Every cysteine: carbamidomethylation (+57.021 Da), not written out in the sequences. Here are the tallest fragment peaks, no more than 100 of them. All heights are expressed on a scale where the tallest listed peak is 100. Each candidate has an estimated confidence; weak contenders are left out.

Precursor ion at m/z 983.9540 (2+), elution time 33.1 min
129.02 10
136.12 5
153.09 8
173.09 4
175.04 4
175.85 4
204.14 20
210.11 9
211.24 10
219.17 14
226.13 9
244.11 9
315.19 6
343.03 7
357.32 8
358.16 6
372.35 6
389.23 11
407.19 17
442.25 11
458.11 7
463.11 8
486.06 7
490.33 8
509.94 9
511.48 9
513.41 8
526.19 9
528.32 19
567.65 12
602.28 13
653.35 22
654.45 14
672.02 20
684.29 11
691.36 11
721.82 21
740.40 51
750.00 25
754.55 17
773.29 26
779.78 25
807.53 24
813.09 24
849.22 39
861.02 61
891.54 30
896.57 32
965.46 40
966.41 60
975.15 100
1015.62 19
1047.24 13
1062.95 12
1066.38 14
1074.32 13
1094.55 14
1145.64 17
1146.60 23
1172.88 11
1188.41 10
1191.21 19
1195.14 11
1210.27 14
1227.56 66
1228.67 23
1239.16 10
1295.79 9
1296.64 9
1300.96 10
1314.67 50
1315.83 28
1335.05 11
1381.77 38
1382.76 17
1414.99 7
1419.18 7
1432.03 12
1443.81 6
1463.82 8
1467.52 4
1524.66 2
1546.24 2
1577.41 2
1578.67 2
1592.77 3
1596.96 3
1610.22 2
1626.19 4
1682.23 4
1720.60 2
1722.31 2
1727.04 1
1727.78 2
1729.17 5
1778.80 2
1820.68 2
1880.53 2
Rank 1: FVYDKSPEEVTGEEH[+15.9949]GK, 90%
PTMs: oxidation on H15 | Chemical formula: C86H127N21O32 | Precursor error: -1.1 ppm | Bonds covered: 9 of 16 | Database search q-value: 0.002 | Measured neutral mass: 1965.893 Da | Order taken from the database: F1-V2, Y3-D4, P7-E8, E9-V10, T11-E14
Peak annotations:
y1-H2O 129.02
immonium Y 136.12
y2 204.14
a2 219.17
y3 357.32
b5 653.35
y13^2+ 721.82
b6 740.40
y7 773.29
y15^2+ 861.02
b8 966.41
precursor-H2O^2+ 975.15
y11 1227.56
y11 iso1 1228.67
y12 1314.67
y12 iso1 1315.83
b14-H2O 1592.77
b16 1820.68

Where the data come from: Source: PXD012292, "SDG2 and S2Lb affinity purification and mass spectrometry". The sample material stems from Arabidopsis thaliana. Conditions of this sample: material: seedlings; time: 10 days old. Proteolysis was carried out with trypsin. Spectrometer: Orbitrap Fusion. Low-resolution MS/MS; allow 0.5 m/z on fragment masses.